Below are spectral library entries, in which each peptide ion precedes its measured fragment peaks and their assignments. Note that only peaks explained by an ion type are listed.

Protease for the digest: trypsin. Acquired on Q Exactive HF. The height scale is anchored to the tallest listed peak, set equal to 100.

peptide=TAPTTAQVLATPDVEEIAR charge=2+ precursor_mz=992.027
175.118 8 y1
499.248 26 int. PTTAQ
525.264 4 b6-H2O
598.317 20 y11-H2O²⁺
716.389 9 y6
752.392 7 b8-H2O
770.403 4 b8
905.972 4 y17²⁺
928.469 76 y8
1029.518 54 y9
1100.557 73 y10
1213.640 100 y11
1312.706 33 y12
1440.764 23 y13
1511.796 10 y14
1512.810 14 y14 13C
Certainty: secure, 99%

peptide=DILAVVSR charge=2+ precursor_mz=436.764
157.132 4 int. LA-CO
175.118 10 y1
185.127 6 int. LA
201.122 100 a2
229.117 41 b2
262.150 1 y2
342.200 6 b3
361.217 15 y3
460.285 29 y4
531.322 58 y5
644.405 64 y6
Certainty: secure, 99%